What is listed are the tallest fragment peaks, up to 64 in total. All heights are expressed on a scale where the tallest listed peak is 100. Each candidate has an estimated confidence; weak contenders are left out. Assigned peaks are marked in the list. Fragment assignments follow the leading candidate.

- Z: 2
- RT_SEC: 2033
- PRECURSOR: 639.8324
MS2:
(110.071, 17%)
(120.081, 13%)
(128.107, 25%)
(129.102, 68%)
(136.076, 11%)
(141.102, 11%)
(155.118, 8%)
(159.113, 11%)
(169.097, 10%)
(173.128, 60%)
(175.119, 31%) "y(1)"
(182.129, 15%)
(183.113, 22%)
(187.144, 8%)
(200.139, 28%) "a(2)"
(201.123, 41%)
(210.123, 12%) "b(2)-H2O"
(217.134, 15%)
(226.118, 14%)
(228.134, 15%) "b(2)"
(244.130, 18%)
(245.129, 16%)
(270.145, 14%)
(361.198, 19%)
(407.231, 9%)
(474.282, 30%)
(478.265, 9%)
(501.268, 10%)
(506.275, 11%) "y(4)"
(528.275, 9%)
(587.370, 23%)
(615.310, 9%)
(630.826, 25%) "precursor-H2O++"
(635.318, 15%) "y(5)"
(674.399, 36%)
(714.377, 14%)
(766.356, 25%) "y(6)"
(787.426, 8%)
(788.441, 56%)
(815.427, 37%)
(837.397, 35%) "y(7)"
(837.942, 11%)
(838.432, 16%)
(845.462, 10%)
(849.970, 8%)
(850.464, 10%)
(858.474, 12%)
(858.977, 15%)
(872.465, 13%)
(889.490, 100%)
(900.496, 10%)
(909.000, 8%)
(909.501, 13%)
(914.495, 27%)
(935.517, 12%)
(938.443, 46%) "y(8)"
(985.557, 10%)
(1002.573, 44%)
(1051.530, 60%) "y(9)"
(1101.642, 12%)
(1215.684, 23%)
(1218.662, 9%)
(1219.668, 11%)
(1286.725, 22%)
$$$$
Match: QVLTAMESMIR - 0.99
Modified residues: none | Monoisotopic mass: 1277.6472 Da | Mass error: +2.4 ppm | Explained intensity: 22% | From protein: GntR domain protein (Amuc_1180, B2URC0) | Residues: 20-30 | Taxon: Akkermansia muciniphila | Measured neutral mass: 1277.650 Da | Order not fixed by the main ion series: Q1-V2, S8-I10
Another precursor seems to contribute: VTSVDKANVLTNSLLWR/3 at m/z 639.36, with b(2) 201.123, y(2) 361.198, y(3) 474.282, y(4) 587.370, y(5) 674.399, y(6) 788.441, b(8) 815.427, y(7) 889.490, b(9) 914.495, y(8) 1002.573, y(9) 1101.642, y(10) 1215.684, y(11) 1286.725

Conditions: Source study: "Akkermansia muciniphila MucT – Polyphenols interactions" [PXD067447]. Taxon: Akkermansia muciniphila ATCC BAA-835. Recorded for this sample: strain: MucT (ATCC BAA-835); material: cells; medium: basal medium; treatment: vehicle control; time: 21 h. Proteins were cut into peptides with trypsin. Spectra were recorded on Orbitrap Exploris 480 using HCD fragmentation.